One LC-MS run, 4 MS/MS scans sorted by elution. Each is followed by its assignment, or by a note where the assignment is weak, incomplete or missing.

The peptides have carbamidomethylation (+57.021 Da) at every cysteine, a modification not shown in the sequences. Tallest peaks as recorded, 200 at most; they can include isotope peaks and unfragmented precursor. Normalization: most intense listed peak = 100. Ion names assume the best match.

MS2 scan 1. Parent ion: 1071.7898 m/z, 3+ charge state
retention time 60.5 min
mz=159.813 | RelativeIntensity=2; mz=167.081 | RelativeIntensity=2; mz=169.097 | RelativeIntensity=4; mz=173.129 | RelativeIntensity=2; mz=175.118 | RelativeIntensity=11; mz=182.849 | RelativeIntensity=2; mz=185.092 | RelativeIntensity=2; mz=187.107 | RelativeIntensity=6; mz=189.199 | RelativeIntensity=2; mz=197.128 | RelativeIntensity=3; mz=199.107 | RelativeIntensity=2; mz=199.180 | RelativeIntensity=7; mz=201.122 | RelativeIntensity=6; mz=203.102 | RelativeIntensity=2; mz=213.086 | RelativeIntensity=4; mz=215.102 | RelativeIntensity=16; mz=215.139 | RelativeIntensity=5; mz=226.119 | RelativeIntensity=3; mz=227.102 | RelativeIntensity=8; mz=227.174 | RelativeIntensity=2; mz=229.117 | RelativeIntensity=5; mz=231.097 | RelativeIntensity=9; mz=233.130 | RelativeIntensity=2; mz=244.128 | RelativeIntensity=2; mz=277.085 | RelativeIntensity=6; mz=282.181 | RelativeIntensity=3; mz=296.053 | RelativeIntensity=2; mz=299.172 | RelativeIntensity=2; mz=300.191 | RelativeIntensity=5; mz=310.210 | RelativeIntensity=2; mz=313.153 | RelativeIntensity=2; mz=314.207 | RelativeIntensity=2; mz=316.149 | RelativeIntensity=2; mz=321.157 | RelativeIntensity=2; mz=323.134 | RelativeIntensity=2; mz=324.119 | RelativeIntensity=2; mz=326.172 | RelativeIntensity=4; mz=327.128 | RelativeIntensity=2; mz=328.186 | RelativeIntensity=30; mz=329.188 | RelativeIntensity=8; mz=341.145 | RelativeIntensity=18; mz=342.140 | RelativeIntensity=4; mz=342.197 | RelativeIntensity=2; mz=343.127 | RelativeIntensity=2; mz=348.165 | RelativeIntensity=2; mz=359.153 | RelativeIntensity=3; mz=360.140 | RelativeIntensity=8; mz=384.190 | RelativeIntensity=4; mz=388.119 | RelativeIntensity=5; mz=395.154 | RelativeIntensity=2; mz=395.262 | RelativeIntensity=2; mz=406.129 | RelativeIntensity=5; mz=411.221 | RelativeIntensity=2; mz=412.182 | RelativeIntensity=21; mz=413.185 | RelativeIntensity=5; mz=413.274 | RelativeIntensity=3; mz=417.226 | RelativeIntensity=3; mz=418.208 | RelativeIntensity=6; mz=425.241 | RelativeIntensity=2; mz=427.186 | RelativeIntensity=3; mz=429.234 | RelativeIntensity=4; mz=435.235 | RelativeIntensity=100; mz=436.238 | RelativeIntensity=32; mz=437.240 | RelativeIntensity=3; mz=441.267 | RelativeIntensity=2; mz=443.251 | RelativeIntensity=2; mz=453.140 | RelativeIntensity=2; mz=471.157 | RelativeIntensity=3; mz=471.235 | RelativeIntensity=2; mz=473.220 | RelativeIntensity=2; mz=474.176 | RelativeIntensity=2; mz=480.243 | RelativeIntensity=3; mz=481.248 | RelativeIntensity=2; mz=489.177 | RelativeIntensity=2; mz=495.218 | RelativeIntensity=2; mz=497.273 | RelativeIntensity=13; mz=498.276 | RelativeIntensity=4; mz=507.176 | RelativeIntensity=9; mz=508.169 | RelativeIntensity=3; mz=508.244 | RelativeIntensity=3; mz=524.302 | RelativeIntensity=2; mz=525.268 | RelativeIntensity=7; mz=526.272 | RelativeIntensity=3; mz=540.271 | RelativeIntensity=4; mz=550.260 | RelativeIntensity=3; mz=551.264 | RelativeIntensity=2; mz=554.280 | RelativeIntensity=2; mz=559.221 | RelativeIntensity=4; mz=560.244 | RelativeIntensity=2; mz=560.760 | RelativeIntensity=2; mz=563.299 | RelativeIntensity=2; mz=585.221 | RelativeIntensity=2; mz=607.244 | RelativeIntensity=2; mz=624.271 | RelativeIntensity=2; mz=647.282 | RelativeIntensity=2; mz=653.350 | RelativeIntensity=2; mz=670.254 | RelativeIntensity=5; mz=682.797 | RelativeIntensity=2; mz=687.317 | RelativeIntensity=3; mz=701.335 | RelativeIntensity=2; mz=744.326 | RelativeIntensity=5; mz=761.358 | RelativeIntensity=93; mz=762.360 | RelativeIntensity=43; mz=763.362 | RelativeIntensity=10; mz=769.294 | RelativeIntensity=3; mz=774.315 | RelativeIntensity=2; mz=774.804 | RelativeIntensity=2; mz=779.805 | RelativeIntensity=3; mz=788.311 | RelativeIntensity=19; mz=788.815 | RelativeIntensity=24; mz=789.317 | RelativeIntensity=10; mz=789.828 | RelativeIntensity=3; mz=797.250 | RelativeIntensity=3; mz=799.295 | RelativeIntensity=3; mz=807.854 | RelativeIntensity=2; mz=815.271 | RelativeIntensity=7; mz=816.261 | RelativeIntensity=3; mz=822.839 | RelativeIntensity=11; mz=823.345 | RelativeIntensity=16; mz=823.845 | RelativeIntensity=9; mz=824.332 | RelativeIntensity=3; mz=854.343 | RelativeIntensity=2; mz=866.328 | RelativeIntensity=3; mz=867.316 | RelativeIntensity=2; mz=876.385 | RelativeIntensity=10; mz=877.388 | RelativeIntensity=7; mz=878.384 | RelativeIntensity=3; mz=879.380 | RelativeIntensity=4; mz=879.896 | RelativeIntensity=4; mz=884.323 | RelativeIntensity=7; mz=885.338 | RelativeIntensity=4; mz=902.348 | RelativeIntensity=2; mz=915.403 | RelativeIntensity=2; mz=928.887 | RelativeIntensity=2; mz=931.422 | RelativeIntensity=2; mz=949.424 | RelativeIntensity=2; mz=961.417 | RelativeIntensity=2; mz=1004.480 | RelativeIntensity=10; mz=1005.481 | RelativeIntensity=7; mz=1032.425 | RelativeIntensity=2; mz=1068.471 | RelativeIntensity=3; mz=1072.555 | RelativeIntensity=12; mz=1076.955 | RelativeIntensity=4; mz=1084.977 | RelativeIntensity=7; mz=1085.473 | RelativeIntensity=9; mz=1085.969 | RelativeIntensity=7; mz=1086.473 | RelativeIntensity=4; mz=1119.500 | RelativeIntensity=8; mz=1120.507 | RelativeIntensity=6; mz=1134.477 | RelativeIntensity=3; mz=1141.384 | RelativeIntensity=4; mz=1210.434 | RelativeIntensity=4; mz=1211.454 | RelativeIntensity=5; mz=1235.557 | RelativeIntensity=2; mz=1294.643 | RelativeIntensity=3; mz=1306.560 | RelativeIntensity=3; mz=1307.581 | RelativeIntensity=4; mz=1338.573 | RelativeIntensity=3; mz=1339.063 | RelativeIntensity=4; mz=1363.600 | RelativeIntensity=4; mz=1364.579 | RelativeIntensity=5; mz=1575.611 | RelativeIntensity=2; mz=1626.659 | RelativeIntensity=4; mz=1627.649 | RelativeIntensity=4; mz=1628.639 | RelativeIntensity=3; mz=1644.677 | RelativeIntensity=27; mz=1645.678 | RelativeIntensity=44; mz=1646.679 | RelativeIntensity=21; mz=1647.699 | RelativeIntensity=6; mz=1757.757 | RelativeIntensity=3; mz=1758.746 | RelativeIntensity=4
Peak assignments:
m/z 175.118: y1 +R
m/z 435.235: y3 +PY
m/z 550.260: y4 +D
m/z 761.358: y6 +PN
m/z 876.385: y7 +D
m/z 1004.480: y8 +K
m/z 1119.500: y9 +D
m/z 215.102: b2 +VD
m/z 328.186: b3 +I
m/z 441.267: b4 +I
m/z 321.157: y2-NH3
m/z 417.226: y3-H2O
m/z 418.208: y3-NH3
m/z 647.282: y5-NH3
m/z 744.326: y6-NH3
m/z 774.315: y13-H3PO4 2+
m/z 1644.677: y14-H3PO4
m/z 822.839: y14-H3PO4 2+
m/z 1757.757: y15-H3PO4
m/z 879.380: y15-H3PO4 2+
m/z 1084.977: y19-H3PO4 2+
m/z 524.302: b5-H2O
m/z 653.350: b6-H2O
m/z 187.107: a2
m/z 300.191: a3
m/z 413.274: a4
m/z 185.092: internal-DP-CO
m/z 197.128: internal-IT-H2O
m/z 199.107: internal-PE-CO
m/z 199.180: internal-II-CO
m/z 201.122: internal-DI-CO
m/z 203.102: internal-TE-CO
m/z 213.086: internal-DP
m/z 215.139: internal-IT
m/z 227.102: internal-PE
m/z 227.174: internal-II
m/z 229.117: internal-DI
m/z 231.097: internal-TE
m/z 244.128: internal-DK
m/z 277.085: internal-EM(+15.99)
m/z 282.181: internal-ALP
m/z 299.172: internal-NAL
m/z 323.134: internal-PEN-H2O
m/z 327.128: internal-DPN
m/z 341.145: internal-PEN
m/z 359.153: internal-DDK
m/z 360.140: internal-TEE
m/z 388.119: internal-EEM(+15.99)-H2O
m/z 406.129: internal-EEM(+15.99)
m/z 412.182: internal-PENA
m/z 443.251: internal-DIIT
m/z 473.220: internal-ITEE
m/z 507.176: internal-TEEM(+15.99)
m/z 525.268: internal-PENAL
m/z 329.188: b3 M+1
m/z 413.185: internal-PENA M+1
m/z 436.238: y3 M+1
m/z 437.240: y3 M+2
m/z 526.272: internal-PENAL M+1
m/z 551.264: y4 M+1
m/z 762.360: y6 M+1
m/z 763.362: y6 M+2
m/z 823.345: y14-H3PO4 2+ M+1
m/z 823.845: y14-H3PO4 2+ M+2
m/z 877.388: y7 M+1
m/z 878.384: y7 M+2
m/z 1005.481: y8 M+1
m/z 1085.473: y19-H3PO4 2+ M+1
m/z 1085.969: y19-H3PO4 2+ M+2
m/z 1086.473: y19-H3PO4 2+ M+3
m/z 1120.507: y9 M+1
m/z 1645.678: y14-H3PO4 M+1
m/z 1646.679: y14-H3PO4 M+2
m/z 1758.746: y15-H3PO4 M+1
Leading candidate: VDIITEEM(+15.99)PENALPS(+79.97)DEDDKDPNDPYR
ID confidence: 99%
Molecular formula: C131H202N33O57PS
Share of listed intensity explained: 69%
Taxon: Mus musculus
Order taken from the database: V1-D2, T5-D18, P22-N23, P25-Y26

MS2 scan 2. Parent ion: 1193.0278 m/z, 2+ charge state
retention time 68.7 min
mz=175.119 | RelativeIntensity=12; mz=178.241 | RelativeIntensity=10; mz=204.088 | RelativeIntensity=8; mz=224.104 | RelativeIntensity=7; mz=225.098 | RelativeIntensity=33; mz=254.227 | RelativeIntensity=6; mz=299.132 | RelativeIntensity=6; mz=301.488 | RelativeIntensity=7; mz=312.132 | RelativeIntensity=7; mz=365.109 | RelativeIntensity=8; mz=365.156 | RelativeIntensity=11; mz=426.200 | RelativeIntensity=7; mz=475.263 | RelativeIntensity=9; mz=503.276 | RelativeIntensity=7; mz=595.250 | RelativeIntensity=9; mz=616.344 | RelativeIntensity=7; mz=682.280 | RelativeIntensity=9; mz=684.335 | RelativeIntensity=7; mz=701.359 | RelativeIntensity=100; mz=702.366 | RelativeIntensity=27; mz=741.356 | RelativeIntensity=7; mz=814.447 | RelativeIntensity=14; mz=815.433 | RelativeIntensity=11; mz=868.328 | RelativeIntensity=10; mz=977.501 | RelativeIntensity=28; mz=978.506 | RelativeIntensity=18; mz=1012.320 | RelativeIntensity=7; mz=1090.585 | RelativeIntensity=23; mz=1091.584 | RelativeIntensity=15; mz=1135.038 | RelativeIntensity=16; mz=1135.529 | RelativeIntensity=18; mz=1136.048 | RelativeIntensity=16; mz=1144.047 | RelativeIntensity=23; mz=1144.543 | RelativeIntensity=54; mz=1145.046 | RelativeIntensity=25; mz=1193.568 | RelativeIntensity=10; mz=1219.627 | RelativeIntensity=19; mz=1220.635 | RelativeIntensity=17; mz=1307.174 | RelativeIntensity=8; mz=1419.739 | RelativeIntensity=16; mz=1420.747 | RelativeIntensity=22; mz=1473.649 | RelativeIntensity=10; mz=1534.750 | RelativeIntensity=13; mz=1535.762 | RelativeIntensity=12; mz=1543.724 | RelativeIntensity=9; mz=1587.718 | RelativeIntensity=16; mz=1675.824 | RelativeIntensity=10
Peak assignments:
m/z 175.119: y1 +R
m/z 475.263: y4 +AQT
m/z 701.359: y6 +PE
m/z 814.447: y7 +I
m/z 977.501: y8 +Y
m/z 1090.585: y9 +I
m/z 1219.627: y10 +E
m/z 1419.739: y12 +SI
m/z 1534.750: y13 +D
m/z 225.098: b2 +HS
m/z 312.132: b3 +S
m/z 684.335: y6-NH3
m/z 365.156: b4-H2O
m/z 595.250: b6-H2O
m/z 682.280: b7-H3PO4
m/z 868.328: b9-H3PO4
m/z 1473.649: b14-H3PO4
m/z 1144.047: parent-H3PO4 2+
m/z 426.200: internal-PEAQ
m/z 702.366: y6 M+1
m/z 978.506: y8 M+1
m/z 1091.584: y9 M+1
m/z 1144.543: parent-H3PO4 2+ M+1
m/z 1145.046: parent-H3PO4 2+ M+2
m/z 1220.635: y10 M+1
m/z 1420.747: y12 M+1
m/z 1535.762: y13 M+1
Leading candidate: HSSATES(+79.97)ADSIEIYIPEAQTR
ID confidence: 50%
Alternative assignments: HSSAT(+79.97)ESADSIEIYIPEAQTR (25%); HSS(+79.97)ATESADSIEIYIPEAQTR (15%)
Taxon: Mus musculus

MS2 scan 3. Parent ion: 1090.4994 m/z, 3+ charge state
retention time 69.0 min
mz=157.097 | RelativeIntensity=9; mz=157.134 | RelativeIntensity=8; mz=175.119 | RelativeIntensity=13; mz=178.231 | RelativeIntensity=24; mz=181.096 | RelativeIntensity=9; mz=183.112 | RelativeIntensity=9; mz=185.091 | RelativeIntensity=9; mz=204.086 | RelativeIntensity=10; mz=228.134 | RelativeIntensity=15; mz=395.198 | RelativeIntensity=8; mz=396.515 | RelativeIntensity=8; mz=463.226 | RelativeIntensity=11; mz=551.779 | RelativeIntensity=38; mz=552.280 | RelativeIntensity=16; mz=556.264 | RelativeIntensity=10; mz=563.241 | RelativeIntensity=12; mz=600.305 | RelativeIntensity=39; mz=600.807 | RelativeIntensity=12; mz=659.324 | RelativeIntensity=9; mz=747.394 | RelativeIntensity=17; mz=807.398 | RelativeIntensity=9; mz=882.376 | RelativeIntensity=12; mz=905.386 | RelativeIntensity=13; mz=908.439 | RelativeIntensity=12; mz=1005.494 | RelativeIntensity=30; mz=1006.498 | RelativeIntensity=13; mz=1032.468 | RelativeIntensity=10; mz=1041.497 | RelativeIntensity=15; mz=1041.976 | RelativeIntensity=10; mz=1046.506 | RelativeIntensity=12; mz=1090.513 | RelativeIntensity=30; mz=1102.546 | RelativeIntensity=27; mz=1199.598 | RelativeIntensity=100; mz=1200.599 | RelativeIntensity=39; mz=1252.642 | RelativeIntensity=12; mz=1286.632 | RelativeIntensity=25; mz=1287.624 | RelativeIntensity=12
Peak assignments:
m/z 175.119: y1 +R
m/z 463.226: y4 +SNS
m/z 908.439: y9
m/z 1005.494: y10 +P
m/z 1102.546: y11 +P
m/z 551.779: y11 2+
m/z 1199.598: y12 +P
m/z 600.305: y12 2+
m/z 1286.632: y13 +S
m/z 157.134: a2
m/z 157.097: internal-SP-CO
m/z 185.091: internal-SP
m/z 552.280: y11 2+ M+1
m/z 600.807: y12 2+ M+1
m/z 1006.498: y10 M+1
m/z 1200.599: y12 M+1
Leading candidate: AIQAGCSQEEDSVSLQS(+79.97)LSPPPSTGSLSNSR
ID confidence: 15%
Alternative assignments: AIQAGCS(+79.97)QEEDSVSLQSLSPPPSTGSLSNSR (15%); AIQAGCSQEEDSVS(+79.97)LQSLSPPPSTGSLSNSR (15%); AIQAGCSQEEDS(+79.97)VSLQSLSPPPSTGSLSNSR (15%)

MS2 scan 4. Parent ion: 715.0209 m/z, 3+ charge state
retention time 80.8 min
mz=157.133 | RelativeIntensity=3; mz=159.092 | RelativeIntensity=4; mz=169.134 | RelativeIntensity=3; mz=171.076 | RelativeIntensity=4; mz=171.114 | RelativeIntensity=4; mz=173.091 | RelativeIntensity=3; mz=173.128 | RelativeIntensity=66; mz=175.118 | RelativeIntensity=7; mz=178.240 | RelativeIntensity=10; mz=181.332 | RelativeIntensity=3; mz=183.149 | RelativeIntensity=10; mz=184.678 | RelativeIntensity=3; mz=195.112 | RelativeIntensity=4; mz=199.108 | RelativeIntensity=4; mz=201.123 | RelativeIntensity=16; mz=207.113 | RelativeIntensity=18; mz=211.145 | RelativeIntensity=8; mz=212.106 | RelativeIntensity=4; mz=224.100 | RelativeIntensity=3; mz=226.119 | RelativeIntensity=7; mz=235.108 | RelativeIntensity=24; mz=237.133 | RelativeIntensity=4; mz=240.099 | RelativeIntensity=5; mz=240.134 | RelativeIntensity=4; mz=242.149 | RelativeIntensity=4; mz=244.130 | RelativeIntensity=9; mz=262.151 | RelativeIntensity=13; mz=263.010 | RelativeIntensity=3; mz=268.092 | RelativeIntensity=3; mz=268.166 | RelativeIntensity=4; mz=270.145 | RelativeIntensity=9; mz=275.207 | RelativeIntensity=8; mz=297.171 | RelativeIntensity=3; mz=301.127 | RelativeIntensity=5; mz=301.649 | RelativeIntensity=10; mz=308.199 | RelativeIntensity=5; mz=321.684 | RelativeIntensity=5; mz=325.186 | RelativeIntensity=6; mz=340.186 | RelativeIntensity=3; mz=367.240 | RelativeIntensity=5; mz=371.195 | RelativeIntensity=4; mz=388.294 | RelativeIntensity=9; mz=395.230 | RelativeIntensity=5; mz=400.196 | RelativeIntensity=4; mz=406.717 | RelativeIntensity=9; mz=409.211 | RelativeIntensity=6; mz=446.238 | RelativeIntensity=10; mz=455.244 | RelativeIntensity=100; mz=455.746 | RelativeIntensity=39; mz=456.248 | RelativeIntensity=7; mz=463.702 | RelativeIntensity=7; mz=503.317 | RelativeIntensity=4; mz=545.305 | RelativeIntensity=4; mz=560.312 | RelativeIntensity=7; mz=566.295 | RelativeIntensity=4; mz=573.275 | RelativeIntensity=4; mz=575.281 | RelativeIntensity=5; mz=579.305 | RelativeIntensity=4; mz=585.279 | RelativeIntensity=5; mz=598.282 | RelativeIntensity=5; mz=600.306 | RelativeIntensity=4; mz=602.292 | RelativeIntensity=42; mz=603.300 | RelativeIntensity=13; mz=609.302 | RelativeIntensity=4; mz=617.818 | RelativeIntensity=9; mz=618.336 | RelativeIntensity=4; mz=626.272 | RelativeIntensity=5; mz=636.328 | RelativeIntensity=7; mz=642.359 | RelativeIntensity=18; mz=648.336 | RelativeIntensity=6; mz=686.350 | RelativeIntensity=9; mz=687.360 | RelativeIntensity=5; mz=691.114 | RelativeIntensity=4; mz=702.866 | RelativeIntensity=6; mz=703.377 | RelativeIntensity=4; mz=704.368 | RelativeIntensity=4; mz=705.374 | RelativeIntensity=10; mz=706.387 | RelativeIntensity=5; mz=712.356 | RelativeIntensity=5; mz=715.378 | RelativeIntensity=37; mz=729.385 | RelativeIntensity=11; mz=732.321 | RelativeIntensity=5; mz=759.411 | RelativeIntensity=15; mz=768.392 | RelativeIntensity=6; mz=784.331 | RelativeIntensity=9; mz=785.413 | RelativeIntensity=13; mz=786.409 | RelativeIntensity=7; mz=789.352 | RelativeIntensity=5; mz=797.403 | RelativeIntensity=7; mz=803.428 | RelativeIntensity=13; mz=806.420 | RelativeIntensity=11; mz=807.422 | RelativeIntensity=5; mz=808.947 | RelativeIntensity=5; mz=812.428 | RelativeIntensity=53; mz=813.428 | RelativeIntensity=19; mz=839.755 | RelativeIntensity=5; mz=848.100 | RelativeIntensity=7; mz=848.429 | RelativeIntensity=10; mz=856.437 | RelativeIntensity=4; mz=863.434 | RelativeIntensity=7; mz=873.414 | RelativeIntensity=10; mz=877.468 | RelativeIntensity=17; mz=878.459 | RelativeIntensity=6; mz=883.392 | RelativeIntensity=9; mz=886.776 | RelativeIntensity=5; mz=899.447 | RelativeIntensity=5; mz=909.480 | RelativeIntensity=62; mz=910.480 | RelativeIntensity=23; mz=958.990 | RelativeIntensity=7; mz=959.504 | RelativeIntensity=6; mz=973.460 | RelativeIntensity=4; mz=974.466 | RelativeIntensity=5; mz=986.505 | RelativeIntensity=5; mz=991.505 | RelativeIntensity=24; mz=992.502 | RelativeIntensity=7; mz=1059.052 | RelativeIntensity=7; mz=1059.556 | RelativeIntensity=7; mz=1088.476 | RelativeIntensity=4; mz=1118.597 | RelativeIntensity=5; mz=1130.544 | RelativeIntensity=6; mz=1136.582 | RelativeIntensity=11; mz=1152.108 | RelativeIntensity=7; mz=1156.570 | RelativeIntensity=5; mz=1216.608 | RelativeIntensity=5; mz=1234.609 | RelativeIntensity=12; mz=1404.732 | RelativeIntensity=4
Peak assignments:
m/z 175.118: y1 +R
m/z 262.151: y2 +S
m/z 602.292: y5 +PNE
m/z 301.649: y5 2+
m/z 812.428: y7 +PL
m/z 406.717: y7 2+
m/z 909.480: y8 +P
m/z 455.244: y8 2+
m/z 235.108: b2 +AY
m/z 446.238: y8-H2O 2+
m/z 207.113: a2
m/z 308.199: internal-PPL
m/z 325.186: internal-LPN
m/z 340.186: internal-PLE
m/z 395.230: internal-PPTV
m/z 648.336: internal-PPLPNE
m/z 455.746: y8 2+ M+1
m/z 456.248: y8 2+ M+2
m/z 603.300: y5 M+1
m/z 813.428: y7 M+1
m/z 910.480: y8 M+1
Leading candidate: AYVPLES(+79.97)PPTVPPLPNESR
ID confidence: 85%
Alternative assignments: AYVPLESPPT(+79.97)VPPLPNESR (5%)
Molecular formula: C94H148N23O32P
Share of listed intensity explained: 38%
Taxon: Mus musculus
Order taken from the database: A1-Y2, V3-V11, P13-L14, P15-E17

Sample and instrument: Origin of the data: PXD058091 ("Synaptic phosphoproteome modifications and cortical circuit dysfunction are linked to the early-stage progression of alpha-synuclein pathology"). Biological source: Mus musculus. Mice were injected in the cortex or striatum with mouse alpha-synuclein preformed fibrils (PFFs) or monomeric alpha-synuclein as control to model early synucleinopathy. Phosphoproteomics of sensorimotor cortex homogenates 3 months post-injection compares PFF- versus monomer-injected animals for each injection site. Sample conditions: strain: C57; material: sensorimotor cortex homogenate; treatment: alpha-synuclein preformed fibrils; time: 3 months post-injection; extract: phosphopeptide enrichment (PolyMAC). The proteins had been digested by trypsin. The fragmentation method was HCD, and the measurements were made on Orbitrap Fusion Lumos.